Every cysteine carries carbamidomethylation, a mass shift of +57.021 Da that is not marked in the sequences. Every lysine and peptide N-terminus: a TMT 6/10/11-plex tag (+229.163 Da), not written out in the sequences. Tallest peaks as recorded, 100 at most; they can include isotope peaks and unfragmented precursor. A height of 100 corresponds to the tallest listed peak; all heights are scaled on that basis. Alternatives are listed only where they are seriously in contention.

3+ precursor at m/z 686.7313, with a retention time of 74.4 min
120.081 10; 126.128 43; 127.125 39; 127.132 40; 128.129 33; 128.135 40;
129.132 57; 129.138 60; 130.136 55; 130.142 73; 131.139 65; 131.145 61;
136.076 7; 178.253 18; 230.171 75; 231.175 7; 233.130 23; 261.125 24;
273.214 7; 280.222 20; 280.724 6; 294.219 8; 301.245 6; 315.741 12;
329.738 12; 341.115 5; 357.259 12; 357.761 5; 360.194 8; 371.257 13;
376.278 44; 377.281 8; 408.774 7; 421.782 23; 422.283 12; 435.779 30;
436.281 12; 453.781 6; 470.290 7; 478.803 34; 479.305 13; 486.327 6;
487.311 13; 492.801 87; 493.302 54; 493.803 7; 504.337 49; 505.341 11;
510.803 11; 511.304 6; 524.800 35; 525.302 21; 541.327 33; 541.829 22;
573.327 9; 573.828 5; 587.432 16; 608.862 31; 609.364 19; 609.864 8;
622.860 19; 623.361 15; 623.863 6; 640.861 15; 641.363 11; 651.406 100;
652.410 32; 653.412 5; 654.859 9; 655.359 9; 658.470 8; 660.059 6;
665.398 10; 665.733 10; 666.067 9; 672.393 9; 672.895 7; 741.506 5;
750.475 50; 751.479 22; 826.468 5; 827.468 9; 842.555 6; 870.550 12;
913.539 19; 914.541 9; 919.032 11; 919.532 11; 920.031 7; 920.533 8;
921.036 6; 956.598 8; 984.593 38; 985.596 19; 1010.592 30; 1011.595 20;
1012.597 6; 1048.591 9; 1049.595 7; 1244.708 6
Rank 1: KAM(+15.99)ENPYVFQK (99%)
Mods: oxidation on M3
Formula: C86[13C]12H155N18[15N]3O24S
Theoretical neutral mass: 2057.1588 Da
Explained intensity: 65%
Bond coverage: 8 of 10
Protein: Phosphoglucosamine mutase (glmM, Q24NW7)
Residues: 382-392
Measured neutral mass: 2057.172 Da
Stretches of unproven order: M3-N5
Ions assigned:
- 120.081: immonium F
- 126.128: reporter ion
- 127.125: reporter ion
- 127.132: reporter ion
- 128.129: reporter ion
- 128.135: reporter ion
- 129.132: reporter ion
- 129.138: reporter ion
- 130.136: reporter ion
- 130.142: reporter ion
- 131.139: reporter ion
- 131.145: reporter ion
- 136.076: immonium Y
- 230.171: cleaved tag
- 231.175: cleaved tag iso1
- 294.219: b1++
- 329.738: b2++
- 360.194: int PYV
- 376.278: y1
- 377.281: y1 iso1
- 486.327: y2-H2O
- 487.311: y2-NH3
- 504.337: y2
- 505.341: y2 iso1
- 524.800: b5++
- 525.302: b5++ iso1
- 573.327: b6++
- 573.828: b6++ iso1
- 587.432: b1
- 651.406: y3
- 652.410: y3 iso1
- 653.412: y3 iso2
- 654.859: b7++
- 655.359: b7++ iso1
- 658.470: b2
- 665.398: prec-CH4SO+++
- 665.733: prec-CH4SO+++ iso1
- 666.067: prec-CH4SO+++ iso2
- 741.506: b3-CH4SO
- 750.475: y4
- 751.479: y4 iso1
- 870.550: b4-CH4SO
- 913.539: y5
- 914.541: y5 iso1
- 984.593: b5-CH4SO
- 985.596: b5-CH4SO iso1
- 1010.592: y6
- 1011.595: y6 iso1
- 1012.597: y6 iso2
- 1048.591: b5
- 1049.595: b5 iso1
- 1244.708: b7-CH4SO

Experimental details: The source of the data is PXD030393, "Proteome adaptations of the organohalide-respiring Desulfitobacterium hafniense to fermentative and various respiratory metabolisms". This sample is of Desulfitobacterium hafniense DCB-2 origin. Sample details: strain: DCB-2; material: cells; extract: OFF-Gel peptide fraction; fraction: 11. Protease: trypsin. Instrument and fragmentation method: Orbitrap Fusion Lumos, HCD.